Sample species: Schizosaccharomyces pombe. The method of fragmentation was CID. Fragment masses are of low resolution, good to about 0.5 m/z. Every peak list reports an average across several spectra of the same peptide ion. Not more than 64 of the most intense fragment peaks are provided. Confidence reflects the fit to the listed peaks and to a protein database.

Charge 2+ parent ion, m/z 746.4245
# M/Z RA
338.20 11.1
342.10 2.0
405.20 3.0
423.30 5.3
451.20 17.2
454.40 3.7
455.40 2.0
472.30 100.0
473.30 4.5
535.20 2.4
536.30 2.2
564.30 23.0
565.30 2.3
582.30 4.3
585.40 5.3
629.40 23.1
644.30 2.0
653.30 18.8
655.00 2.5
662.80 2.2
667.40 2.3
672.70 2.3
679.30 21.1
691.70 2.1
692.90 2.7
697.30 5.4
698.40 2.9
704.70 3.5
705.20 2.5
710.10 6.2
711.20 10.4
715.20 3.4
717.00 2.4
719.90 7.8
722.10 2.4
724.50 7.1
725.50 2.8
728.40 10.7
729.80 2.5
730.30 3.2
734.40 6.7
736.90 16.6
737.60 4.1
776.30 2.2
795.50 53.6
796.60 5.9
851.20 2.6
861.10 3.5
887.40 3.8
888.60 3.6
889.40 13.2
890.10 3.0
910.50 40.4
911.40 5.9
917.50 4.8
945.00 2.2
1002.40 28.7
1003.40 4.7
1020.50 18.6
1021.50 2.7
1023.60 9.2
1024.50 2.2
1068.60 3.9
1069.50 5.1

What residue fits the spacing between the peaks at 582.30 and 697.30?
With a residue mass of 115.03, aspartate (D) matches the gap of 115.00.

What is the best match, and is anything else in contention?
EPELLDPLIPTVR
How sure: very high
Alternatives: none found

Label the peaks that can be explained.
472.30 → y4
585.40 → y5
795.50 → y7
910.50 → y8
1023.60 → y9
582.30 → b5
697.30 → b6
1020.50 → b9
338.20 → b3-H2O
451.20 → b4-H2O
564.30 → b5-H2O
679.30 → b6-H2O
776.30 → b7-H2O
889.40 → b8-H2O
1002.40 → b9-H2O
473.30 → y4 iso1
796.60 → y7 iso1
911.40 → y8 iso1
1003.40 → b9-H2O iso1
1021.50 → b9 iso1
1024.50 → y9 iso1